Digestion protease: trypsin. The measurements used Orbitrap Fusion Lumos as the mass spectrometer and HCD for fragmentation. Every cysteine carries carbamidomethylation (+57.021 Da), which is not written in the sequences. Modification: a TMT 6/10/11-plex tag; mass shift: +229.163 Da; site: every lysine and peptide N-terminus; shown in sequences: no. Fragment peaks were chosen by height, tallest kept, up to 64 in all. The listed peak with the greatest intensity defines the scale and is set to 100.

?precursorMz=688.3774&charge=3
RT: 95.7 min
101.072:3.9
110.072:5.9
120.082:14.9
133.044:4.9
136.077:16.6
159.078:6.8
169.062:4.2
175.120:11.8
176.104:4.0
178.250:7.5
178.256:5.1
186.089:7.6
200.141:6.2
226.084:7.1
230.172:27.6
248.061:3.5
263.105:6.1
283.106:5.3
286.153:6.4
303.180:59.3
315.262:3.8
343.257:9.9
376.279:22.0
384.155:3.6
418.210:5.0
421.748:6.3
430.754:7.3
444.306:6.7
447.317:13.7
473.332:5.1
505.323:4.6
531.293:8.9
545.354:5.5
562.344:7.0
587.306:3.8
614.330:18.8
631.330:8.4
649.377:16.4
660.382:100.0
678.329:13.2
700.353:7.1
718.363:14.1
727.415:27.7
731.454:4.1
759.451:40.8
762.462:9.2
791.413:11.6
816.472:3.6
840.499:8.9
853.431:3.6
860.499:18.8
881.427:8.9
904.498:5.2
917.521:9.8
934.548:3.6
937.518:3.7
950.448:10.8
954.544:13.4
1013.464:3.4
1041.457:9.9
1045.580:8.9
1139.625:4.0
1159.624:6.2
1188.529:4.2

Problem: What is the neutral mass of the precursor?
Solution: Applying (m/z − 1.00728) × 3 yields 2062.110 Da.

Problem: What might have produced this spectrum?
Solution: LTTDVTGQNLIM(ox)LDQR [near certain, 99%]

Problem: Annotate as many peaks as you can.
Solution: 175.120 y1, 303.180 y2, 418.210 y3, 531.293 y4, 678.329 y5, 791.413 y6, 904.498 y7, 343.257 b1, 444.306 b2, 545.354 b3, 660.382 b4, 759.451 b5, 860.499 b6, 917.521 b7, 1045.580 b8, 1159.624 b9, 286.153 y2-NH3, 614.330 y5-CH4SO, 727.415 y6-CH4SO, 840.499 y7-CH4SO, 954.544 y8-CH4SO, 1139.625 y10-CH4SO, 315.262 a1, 731.454 a5, 159.078 int(TG), 186.089 int(GQ), 101.072 Imm-Q, 230.172 tag ion

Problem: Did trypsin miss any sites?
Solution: No.